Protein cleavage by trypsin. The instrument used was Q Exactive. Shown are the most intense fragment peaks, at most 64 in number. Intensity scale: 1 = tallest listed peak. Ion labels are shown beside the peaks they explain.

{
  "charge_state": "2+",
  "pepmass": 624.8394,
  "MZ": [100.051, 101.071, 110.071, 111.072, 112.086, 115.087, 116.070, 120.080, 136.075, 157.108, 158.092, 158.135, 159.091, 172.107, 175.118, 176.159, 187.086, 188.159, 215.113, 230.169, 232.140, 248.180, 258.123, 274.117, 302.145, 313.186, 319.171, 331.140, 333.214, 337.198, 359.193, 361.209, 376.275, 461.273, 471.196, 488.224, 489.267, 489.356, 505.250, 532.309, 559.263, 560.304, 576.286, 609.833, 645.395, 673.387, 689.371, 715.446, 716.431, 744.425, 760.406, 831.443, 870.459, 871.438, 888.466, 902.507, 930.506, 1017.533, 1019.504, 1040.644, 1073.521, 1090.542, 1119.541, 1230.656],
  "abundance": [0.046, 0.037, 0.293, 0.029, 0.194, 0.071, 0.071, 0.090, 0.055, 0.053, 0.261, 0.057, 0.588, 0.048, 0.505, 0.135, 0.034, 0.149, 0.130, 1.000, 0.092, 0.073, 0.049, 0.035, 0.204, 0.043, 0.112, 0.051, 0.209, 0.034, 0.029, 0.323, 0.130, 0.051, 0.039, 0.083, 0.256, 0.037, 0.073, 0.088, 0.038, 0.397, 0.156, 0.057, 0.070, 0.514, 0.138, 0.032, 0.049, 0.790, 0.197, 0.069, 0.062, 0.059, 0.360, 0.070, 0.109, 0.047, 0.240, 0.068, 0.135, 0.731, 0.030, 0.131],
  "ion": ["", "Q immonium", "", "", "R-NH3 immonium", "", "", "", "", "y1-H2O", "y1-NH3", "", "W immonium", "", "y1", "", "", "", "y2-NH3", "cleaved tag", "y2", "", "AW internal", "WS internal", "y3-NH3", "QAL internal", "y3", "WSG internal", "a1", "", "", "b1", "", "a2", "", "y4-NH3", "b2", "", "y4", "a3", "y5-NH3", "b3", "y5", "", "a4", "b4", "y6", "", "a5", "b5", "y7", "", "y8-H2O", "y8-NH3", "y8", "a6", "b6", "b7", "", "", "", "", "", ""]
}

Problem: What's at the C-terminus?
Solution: Residue: arginine (R).

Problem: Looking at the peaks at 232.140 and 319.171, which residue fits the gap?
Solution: Measured gap 87.031 versus residue mass 87.032: a match to serine (S).

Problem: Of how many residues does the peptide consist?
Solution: The peptide has 9 residues.

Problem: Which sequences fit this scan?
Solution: [+229.1629]-MQALAWSGR, very strong, 99%

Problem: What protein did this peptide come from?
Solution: Thyroglobulin type-1 domain-containing protein (NEMVEDRAFT_v1g107549, A7S7C2), residues 135 to 143.